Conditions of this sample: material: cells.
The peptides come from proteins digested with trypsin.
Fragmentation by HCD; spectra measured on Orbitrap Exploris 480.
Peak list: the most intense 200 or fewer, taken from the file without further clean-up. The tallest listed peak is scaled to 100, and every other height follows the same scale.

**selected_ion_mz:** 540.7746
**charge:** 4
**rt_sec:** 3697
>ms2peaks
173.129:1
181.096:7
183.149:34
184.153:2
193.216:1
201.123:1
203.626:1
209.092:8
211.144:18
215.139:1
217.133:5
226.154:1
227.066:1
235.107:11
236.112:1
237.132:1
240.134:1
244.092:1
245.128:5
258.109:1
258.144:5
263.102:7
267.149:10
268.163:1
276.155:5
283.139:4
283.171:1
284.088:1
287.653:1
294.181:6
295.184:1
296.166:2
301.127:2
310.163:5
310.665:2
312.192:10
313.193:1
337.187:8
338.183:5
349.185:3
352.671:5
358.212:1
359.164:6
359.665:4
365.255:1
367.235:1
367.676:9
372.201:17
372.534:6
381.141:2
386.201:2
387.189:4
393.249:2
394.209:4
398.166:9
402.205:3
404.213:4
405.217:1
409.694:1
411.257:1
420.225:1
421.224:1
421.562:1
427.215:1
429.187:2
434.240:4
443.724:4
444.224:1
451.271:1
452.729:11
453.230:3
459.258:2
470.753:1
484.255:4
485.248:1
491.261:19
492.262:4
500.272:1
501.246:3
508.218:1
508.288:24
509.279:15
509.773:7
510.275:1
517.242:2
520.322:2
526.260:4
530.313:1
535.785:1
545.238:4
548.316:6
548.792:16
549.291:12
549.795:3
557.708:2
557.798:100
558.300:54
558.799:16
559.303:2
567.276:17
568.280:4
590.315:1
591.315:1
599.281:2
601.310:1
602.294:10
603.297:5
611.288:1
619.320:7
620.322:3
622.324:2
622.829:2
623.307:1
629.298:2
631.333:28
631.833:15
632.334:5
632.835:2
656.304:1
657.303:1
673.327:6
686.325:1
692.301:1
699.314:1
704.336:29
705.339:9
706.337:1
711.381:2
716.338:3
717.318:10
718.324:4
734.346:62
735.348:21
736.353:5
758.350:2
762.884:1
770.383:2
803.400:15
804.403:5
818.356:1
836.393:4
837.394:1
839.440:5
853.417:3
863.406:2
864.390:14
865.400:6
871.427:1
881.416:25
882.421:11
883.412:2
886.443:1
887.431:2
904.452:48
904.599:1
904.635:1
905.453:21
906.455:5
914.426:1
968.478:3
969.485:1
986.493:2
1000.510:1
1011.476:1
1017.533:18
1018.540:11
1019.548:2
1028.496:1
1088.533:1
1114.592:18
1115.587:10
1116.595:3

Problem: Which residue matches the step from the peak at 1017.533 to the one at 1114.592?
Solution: The difference is 97.059, which corresponds to proline (P), residue mass 97.053.

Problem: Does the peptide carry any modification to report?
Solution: The answer is no.

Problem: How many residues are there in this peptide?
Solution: Number of residues: 18.

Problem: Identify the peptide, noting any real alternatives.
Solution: EPKPGQDFFPLTVHYQEK
Estimated probability: 99%

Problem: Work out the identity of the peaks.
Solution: 557.798 -> y_9++; 734.346 -> b_7-H2O; 558.300 -> y_9++ isotope; 904.452 -> y_7; 183.149 -> int PL-CO; 704.336 -> y_5; 631.333 -> y_10++; 881.416 -> b_8-H2O; 508.288 -> int PKPGQ; 735.348 -> b_7-H2O isotope; 905.453 -> y_7 isotope; 491.261 -> b_5-H2O; 1017.533 -> y_8; 1114.592 -> y_9; 211.144 -> int PL; 372.201 -> y_9+++; 567.276 -> y_4; 558.799 -> y_9++ 2nd isotope; 548.792 -> y_9-H2O++; 631.833 -> y_10++ isotope; 803.400 -> y_6; 549.291 -> y_9-H2O++ isotope; 882.421 -> b_8-H2O isotope; 235.107 -> int DF-CO; 1018.540 -> y_8 isotope; 452.729 -> y_7++; 312.192 -> int PLT; 1115.587 -> y_9 isotope; 398.166 -> int PGQD; 705.339 -> y_5 isotope; 367.676 -> b_7-H2O++; 337.187 -> b_3-H2O; 209.092 -> b_2-H2O; 263.102 -> int DF; 619.320 -> b_6-H2O; 294.181 -> int PLT-H2O; 372.534 -> y_9+++ isotope; 548.316 -> int PLTVH; 352.671 -> y_5++; 245.128 -> int FP; 276.155 -> y_2; 632.334 -> y_10++ 2nd isotope; 217.133 -> int FP-CO; 804.403 -> y_6 isotope; 258.144 -> y_2-H2O; 338.183 -> int TVH; 310.163 -> b_6-H2O++; 736.353 -> b_7-H2O 2nd isotope; 906.455 -> y_7 2nd isotope; 434.240 -> b_4-H2O; 404.213 -> y_3; 387.189 -> y_3-NH3; 545.238 -> int PGQDF; 568.280 -> y_4 isotope; 283.139 -> int PGQ; 492.262 -> b_5-H2O isotope; 443.724 -> y_7-H2O++; 453.230 -> y_7++ isotope; 620.322 -> b_6-H2O isotope; 1116.595 -> y_9 2nd isotope; 549.795 -> y_9-H2O++ 2nd isotope; 402.205 -> y_6++; 501.246 -> int TVHY; 386.201 -> y_3-H2O; 184.153 -> int PL-CO isotope; 1019.548 -> y_8 2nd isotope; 711.381 -> int PLTVHY; 622.324 -> y_10-H2O++; 559.303 -> y_9++ 3rd isotope; 310.665 -> b_6-H2O++ isotope; 429.187 -> int HYQ; 632.835 -> y_10++ 3rd isotope; 622.829 -> y_10-H2O++ isotope; 459.258 -> int FPLT; 301.127 -> int HY; 887.431 -> y_7-NH3; 201.123 -> int TV; 706.337 -> y_5 2nd isotope; 886.443 -> y_7-H2O; 686.325 -> y_5-H2O; 173.129 -> int TV-CO; 1000.510 -> y_8-NH3; 421.562 -> y_10+++ isotope; 692.301 -> int PGQDFF; 421.224 -> y_10+++; 226.154 -> int PK; 411.257 -> int PLTV; 444.224 -> y_7-H2O++ isotope; 295.184 -> int PLT-H2O isotope; 405.217 -> y_3 isotope; 313.193 -> int PLT isotope; 358.212 -> int FPL; 258.109 -> int QE; 236.112 -> int DF-CO isotope; 244.092 -> int QD; 215.139 -> int LT; 237.132 -> int VH

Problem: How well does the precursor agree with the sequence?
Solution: The error is +0.2 ppm, given a calculated m/z of 540.7745.

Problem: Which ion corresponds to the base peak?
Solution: The m/z 557.798 peak is y_9++, meaning the last 9 residues (PLTVHYQEK), charge 2+.

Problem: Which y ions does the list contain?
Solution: y2, y3, y4, y5, y6, y7, y8, y9 and y10.

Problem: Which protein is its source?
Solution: Polyribonucleotide nucleotidyltransferase (pnp, A1B5P9), residues 49 to 66.